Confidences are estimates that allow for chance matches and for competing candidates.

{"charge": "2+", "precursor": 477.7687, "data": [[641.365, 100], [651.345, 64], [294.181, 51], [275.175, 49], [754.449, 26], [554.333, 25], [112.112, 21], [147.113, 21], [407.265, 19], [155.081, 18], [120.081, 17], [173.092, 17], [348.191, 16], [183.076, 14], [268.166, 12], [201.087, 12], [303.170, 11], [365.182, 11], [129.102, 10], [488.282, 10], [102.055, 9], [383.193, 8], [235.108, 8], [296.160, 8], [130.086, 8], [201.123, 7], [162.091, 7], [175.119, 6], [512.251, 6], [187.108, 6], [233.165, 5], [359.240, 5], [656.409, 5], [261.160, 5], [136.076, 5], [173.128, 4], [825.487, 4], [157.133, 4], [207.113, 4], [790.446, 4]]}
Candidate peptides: {"EAISFIFK": "high"}
Modifications: none
Chemical formula: C47H71N9O12
Calculated mass: 953.5222 Da
Intensity explained: 62%
Cleavages seen: 7 of 7
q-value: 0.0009
Neutral mass: 953.523 Da
Residues whose order the peaks leave open: none
Annotated peaks:
102.055  a1
120.081  imm(F)
129.102  y1-H2O
130.086  y1-NH3
147.113  y1
173.092  a2
173.128  IS-CO internal
183.076  b2-H2O
201.087  b2
201.123  IS internal
207.113  SF-CO internal
233.165  FI-CO internal
235.108  SF internal
261.160  FI internal
294.181  y2
296.160  b3-H2O
348.191  ISF internal
383.193  b4-H2O
407.265  y3
554.333  y4
641.365  y5
754.449  y6
825.487  y7

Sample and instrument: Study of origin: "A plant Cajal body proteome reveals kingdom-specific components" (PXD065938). Source species: Nicotiana benthamiana. Sample conditions: material: leaf nuclear fractions and isolated Cajal bodies; extract: fluorescence-activated sorted nuclei and particles, crosslink reversed; method: label-free, Orbitrap Exploris 480, top20 HCD; pooled peak list. enzyme=trypsin. The software merged each recognised isotope cluster into one peak at charge 1.